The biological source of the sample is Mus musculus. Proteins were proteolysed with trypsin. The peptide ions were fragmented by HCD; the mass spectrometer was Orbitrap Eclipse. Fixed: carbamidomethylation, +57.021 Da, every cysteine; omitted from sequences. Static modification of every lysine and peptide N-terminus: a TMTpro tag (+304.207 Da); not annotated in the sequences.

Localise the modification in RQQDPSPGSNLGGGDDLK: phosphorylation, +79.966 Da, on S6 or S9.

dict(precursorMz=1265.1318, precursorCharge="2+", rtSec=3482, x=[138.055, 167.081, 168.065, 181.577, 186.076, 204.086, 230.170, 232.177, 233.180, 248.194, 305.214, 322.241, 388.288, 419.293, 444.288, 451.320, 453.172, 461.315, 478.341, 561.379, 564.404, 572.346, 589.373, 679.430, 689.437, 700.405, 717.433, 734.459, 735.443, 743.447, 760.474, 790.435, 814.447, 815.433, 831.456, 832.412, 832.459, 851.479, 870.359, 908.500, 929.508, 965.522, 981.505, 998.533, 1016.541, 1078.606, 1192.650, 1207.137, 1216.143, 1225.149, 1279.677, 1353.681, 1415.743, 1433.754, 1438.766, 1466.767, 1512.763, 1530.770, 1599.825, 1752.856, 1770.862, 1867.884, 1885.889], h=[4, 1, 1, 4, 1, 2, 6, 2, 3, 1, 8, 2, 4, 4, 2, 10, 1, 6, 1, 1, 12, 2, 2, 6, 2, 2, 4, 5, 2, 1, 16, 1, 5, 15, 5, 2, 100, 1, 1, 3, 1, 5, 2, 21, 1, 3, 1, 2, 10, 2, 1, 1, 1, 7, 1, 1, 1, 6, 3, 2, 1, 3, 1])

y10 at 1279.677 and y12 at 1433.754: consistent with S6, not with S9. The site of modification is S6; the peptide is RQQDPS(+79.97)PGSNLGGGDDLK.

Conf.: 99%
Matched peaks: y1 = 451.32, y2 = 564.40, y3 = 679.43, y5 = 851.48, y6 = 908.50, y7 = 965.52, y8 = 1078.61, y9 = 1192.65, y10 = 1279.68, y12 = 1433.75, b1 = 461.32, b2 = 589.37, b3 = 717.43, b4 = 832.46, b5 = 929.51, y12-H2O = 1415.74, y14-H3PO4 = 1599.83, b2-NH3 = 572.35, b3-NH3 = 700.41, b4-H2O = 814.45, b4-NH3 = 815.43, b6-H3PO4 = 998.53, b10-H3PO4 = 1353.68, b11-H3PO4 = 1466.77, b15-H3PO4 = 1752.86, b16-H3PO4 = 1867.88, a2 = 561.38, a3 = 689.44, p-H3PO4^2+ = 1216.14, intact tag = 305.21